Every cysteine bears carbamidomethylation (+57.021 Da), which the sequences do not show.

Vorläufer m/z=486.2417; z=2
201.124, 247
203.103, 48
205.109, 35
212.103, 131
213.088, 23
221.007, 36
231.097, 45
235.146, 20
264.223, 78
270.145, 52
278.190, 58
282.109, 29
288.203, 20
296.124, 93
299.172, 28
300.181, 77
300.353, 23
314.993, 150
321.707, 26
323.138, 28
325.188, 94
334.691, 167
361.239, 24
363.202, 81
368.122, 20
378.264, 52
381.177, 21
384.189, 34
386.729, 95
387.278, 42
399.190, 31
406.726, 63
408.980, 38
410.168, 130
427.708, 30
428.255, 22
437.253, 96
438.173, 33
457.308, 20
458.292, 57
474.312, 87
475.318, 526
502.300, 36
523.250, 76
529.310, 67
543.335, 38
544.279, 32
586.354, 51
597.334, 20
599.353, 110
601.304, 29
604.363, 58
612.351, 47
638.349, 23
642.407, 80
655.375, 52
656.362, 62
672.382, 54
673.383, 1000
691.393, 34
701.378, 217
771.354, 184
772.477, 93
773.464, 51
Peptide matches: {"TVS(+79.97)EPNLK(+4.03)": "near certain, 99%"}
Mods: phosphorylation on S3 and a SILAC label on K8
Chemical formula: C38H63[2H]4N10O17P
Monoisotopic mass: 970.4674 Da
Error: +1.5 ppm
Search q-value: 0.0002
Protein: Histone deacetylase 7 (HDAC7, Q8WUI4)
Position in protein: 153-160
Residues whose order the peaks leave open: T1-V2, L7-K8
Peak identities: b2 201.124, int PN 212.103, y2 264.223, b3-H3PO4 270.145, int PNL 325.188, y3-NH3 361.239, b3 368.122, y3 378.264, y7-H3PO4 2+ 386.729, b4-H3PO4 399.190, precursor-H3PO4 2+ 437.253, y4-H2O 457.308, y4-NH3 458.292, y4 475.318, y5-H2O 586.354, y5 604.363, y6-H3PO4 673.383, y6 771.354

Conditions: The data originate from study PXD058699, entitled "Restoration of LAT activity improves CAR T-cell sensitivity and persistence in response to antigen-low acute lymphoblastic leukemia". Material from Homo sapiens was analysed. The sample: strain: Jurkat (CD22BBz CAR clone) co-incubated with NALM6; material: cells; time: 15 min co-incubation; extract: phosphopeptides (TiO2 and Fe-NTA enrichment); fraction: high pH fraction 6. For digestion, trypsin was used. Measured on Q Exactive HF-X (HCD).